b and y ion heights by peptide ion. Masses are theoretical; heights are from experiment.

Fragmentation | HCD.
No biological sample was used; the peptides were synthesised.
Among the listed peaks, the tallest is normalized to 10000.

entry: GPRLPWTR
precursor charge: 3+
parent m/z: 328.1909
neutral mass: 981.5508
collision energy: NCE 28
{155.081, 500} "b2", {156.095, 900} "b3^2", {175.119, 2600} "y1", {212.637, 300} "b4^2", {261.163, 3000} "b5^2"
{276.167, 10000} "y2", {280.153, 1600} "y4^2", {311.183, 7100} "b3", {414.746, 2100} "y6^2", {424.267, 6299} "b4"
{462.246, 10000} "y3", {521.319, 300} "b5", {559.299, 3899} "y4"

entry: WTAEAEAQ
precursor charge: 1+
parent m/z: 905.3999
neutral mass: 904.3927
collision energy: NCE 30
{147.076, 6533} "y1", {218.114, 10000} "y2", {288.134, 7466} "b2", {359.171, 5864} "b3", {418.193, 3066} "y4"
{488.214, 7065} "b4", {559.251, 5200} "b5", {688.294, 3733} "b6", {759.331, 5200} "b7"

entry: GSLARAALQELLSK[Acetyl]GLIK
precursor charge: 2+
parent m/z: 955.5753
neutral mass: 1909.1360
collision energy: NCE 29
{147.113, 5200} "y1", {258.145, 1300} "b3", {260.197, 6802} "y2", {373.281, 1200} "y3", {430.302, 6401} "y4"
{485.283, 900} "b5", {499.275, 2000} "b10^2", {555.817, 1000} "b11^2", {556.320, 1000} "b6", {600.408, 3601} "y5"
{612.359, 800} "b12^2", {627.357, 2000} "b7", {687.440, 5698} "y6", {740.441, 800} "b8", {769.438, 8198} "b15^2"
{800.524, 1100} "y7", {825.981, 1300} "b16^2", {868.500, 1100} "b9", {913.608, 800} "y8", {997.543, 4600} "b10"
{1042.651, 1000} "y9", {1110.627, 4600} "b11", {1223.711, 10000} "b12", {1310.743, 3401} "b13", {1480.848, 2400} "b14"
{1650.954, 3301} "b16"

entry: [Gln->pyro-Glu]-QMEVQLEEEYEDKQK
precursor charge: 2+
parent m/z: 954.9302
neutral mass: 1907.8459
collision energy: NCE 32
{147.113, 700} "y1", {243.080, 3201} "b2", {275.171, 1100} "y2", {372.122, 10000} "b3", {403.266, 2900} "y3"
{471.191, 6201} "b4", {518.293, 2200} "y4", {599.249, 1899} "b5", {647.336, 1200} "y5", {655.809, 400} "y10^2"
{712.333, 1700} "b6", {719.838, 500} "y11^2", {769.373, 300} "y12^2", {810.399, 2000} "y6", {841.376, 200} "b7"
{939.442, 1400} "y7", {1068.484, 2200} "y8", {1197.527, 3101} "y9", {1310.611, 2900} "y10", {1438.670, 1000} "y11"
{1537.738, 100} "y12"

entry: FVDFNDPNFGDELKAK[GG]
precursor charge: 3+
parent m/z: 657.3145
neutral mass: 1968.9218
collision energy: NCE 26
{247.144, 5298} "b2", {261.156, 2000} "y1", {332.193, 2100} "y2", {362.171, 2900} "b3", {409.224, 400} "y6^2"
{437.735, 600} "y7^2", {460.288, 3101} "y3", {509.239, 500} "b4", {573.372, 3201} "y4", {616.817, 8198} "y10^2"
{623.282, 1000} "b5", {674.331, 1600} "y11^2", {702.414, 2200} "y5", {731.352, 1801} "y12^2", {738.309, 4299} "b6"
{804.886, 1600} "y13^2", {817.441, 4099} "y6", {862.400, 8398} "y14^2", {874.463, 10000} "y7", {911.934, 900} "y15^2"
{949.405, 4500} "b8", {1021.531, 2700} "y8", {1135.574, 700} "y9", {1232.627, 2300} "y10"

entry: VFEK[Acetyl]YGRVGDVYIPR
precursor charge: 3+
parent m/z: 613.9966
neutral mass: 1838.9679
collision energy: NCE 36
{175.119, 900} "y1", {247.144, 1100} "b2", {272.172, 1700} "y2", {548.319, 1300} "y4", {566.317, 2000} "y10^2"
{647.388, 3401} "y5", {647.849, 5498} "y11^2", {732.902, 5898} "y12^2", {762.414, 300} "y6", {797.423, 10000} "y13^2"
{819.436, 1100} "y7", {870.957, 4800} "y14^2", {918.504, 800} "y8", {1193.595, 300} "b10", {1294.690, 300} "y11"

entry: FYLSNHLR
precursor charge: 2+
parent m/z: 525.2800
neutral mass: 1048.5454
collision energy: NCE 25
{175.119, 968} "y1", {288.203, 645} "y2", {311.139, 5161} "b2", {370.214, 4194} "y6^2", {424.223, 645} "b3"
{425.262, 968} "y3", {451.746, 3225} "y7^2", {539.305, 1936} "y4", {626.337, 6450} "y5", {739.421, 10000} "y6"
{875.441, 323} "b7", {902.484, 1290} "y7"

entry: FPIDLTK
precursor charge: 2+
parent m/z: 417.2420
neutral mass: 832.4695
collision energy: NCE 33
{147.113, 3501} "y1", {245.128, 800} "b2", {248.160, 3899} "y2", {343.708, 10000} "y6^2", {361.245, 2600} "y3"
{473.239, 400} "b4", {476.271, 6401} "y4", {589.356, 7002} "y5", {686.408, 6099} "y6"

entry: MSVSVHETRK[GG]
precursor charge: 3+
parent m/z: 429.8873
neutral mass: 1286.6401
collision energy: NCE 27
{219.080, 500} "b2", {261.156, 100} "y1", {392.707, 2600} "y5^2", {442.241, 900} "y6^2", {485.757, 3000} "y7^2"
{518.305, 800} "y3", {535.291, 3000} "y8^2", {578.807, 10000} "y9^2", {647.347, 1700} "y4", {784.406, 2200} "y5"
{883.474, 300} "y6", {970.506, 800} "y7"

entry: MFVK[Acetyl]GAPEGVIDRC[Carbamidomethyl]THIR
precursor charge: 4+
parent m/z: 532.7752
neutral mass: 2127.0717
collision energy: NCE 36
{175.119, 2500} "y1", {279.116, 2000} "b2", {288.203, 300} "y2", {421.724, 2000} "y6^2", {479.238, 500} "y7^2"
{484.917, 2400} "y12^3", {535.780, 2400} "y8^2", {585.314, 900} "y9^2", {605.312, 1700} "b5", {613.825, 10000} "y10^2"
{678.346, 6499} "y11^2", {726.872, 7900} "y12^2", {762.391, 600} "y13^2", {790.902, 3799} "y14^2", {875.954, 1200} "y15^2"

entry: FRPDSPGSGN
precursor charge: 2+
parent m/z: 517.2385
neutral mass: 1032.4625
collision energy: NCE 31
{133.061, 9600} "y1", {190.082, 4900} "y2", {277.114, 1600} "y3", {302.148, 300} "b5^2", {304.177, 3999} "b2"
{334.136, 300} "y4", {350.674, 400} "b6^2", {379.185, 700} "b7^2", {422.701, 1000} "b8^2", {431.188, 5298} "y5"
{451.212, 400} "b9^2", {516.257, 5498} "b4", {518.221, 800} "y6", {603.289, 10000} "b5", {700.341, 200} "b6"
{730.300, 1300} "y8", {757.363, 6099} "b7", {844.395, 5801} "b8", {886.401, 200} "y9", {901.416, 7700} "b9"

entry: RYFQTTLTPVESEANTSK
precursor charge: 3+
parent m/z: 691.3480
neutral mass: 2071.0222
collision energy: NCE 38
{147.113, 7998} "y1", {234.145, 3799} "y2", {335.193, 2300} "y3", {449.235, 3501} "y4", {467.240, 4299} "b3"
{520.273, 4600} "y5", {595.299, 6602} "b4", {649.315, 3501} "y6", {696.346, 2700} "b5", {736.347, 6099} "y7"
{797.394, 10000} "b6", {865.390, 8101} "y8", {910.478, 3999} "b7", {964.458, 3501} "y9", {1011.526, 4700} "b8"
{1061.511, 7100} "y10", {1162.559, 1400} "y11"

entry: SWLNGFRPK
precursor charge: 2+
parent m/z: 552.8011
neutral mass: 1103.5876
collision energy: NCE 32
{147.113, 5698} "y1", {244.166, 800} "y2", {274.119, 10000} "b2", {359.703, 400} "y6^2", {387.203, 1000} "b3"
{416.245, 1300} "y7^2", {509.285, 1100} "y8^2", {547.335, 500} "y4", {604.357, 3101} "y5", {718.399, 7700} "y6"
{831.484, 8501} "y7", {861.437, 800} "b7", {958.489, 1000} "b8"

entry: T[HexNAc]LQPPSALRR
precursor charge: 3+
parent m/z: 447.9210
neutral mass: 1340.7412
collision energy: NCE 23
{175.119, 900} "y1", {350.217, 400} "y6^2", {398.743, 10000} "y7^2", {462.772, 4900} "y8^2", {519.314, 600} "y9^2"
{699.426, 500} "y6", {796.479, 2700} "y7"